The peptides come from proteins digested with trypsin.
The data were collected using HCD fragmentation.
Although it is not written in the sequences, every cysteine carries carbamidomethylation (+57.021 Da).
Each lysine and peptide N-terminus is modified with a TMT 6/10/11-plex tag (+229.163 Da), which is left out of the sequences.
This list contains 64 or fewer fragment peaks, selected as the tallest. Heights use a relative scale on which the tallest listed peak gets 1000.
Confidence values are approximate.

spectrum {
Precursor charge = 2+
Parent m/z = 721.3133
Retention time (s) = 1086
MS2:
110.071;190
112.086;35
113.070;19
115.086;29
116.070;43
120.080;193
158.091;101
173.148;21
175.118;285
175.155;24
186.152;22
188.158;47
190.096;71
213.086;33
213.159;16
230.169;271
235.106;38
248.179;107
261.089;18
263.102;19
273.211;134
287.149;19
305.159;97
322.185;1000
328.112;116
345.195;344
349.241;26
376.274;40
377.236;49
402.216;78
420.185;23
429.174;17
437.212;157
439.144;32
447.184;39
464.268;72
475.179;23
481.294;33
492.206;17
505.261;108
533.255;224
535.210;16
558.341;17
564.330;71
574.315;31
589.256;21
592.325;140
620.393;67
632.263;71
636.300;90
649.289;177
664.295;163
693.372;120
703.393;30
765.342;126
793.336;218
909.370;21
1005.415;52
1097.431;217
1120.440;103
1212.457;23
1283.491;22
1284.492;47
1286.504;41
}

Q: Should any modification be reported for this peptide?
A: Yes. Modification list: deamidation on N1.

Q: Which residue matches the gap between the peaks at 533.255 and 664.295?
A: Spacing 131.040 -> methionine (M), residue mass 131.040.

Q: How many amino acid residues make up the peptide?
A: The peptide is 10 residues long.

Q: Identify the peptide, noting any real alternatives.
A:
#1 N[+0.9840]GMMEPDDFR: very strong

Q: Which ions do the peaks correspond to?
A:
- 322.19: y2+
- 345.20: b1+
- 175.12: y1+
- 230.17: intact tag
- 533.26: b3+
- 793.34: b5+
- 1097.43: y9+
- 120.08: immonium F
- 649.29: y5+
- 664.30: b4+
- 437.21: y3+
- 765.34: a5+
- 328.11: internal-PDD
- 505.26: a3+
- 1120.44: b8+
- 158.09: y1-NH3+
- 305.16: y2-NH3+
- 636.30: a4+
- 402.22: b2+
- 632.26: y5-NH3+
- 1005.42: b7+
- 235.11: internal-DF-CO
- 112.09: immonium R-NH3
- 213.09: internal-PD
- 420.19: y3-NH3+
- 475.18: internal-PDDF
- 909.37: y7+
- 263.10: internal-DF
- 261.09: internal-ME
- 535.21: y4-NH3+

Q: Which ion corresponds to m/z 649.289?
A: You are looking at y5+ at m/z 649.289, which corresponds to the last 5 residues (PDDFR), charge 1+.

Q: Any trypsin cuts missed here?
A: Zero missed sites.

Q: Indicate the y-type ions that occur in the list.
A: y1, y2, y3, y5, y7 and y9.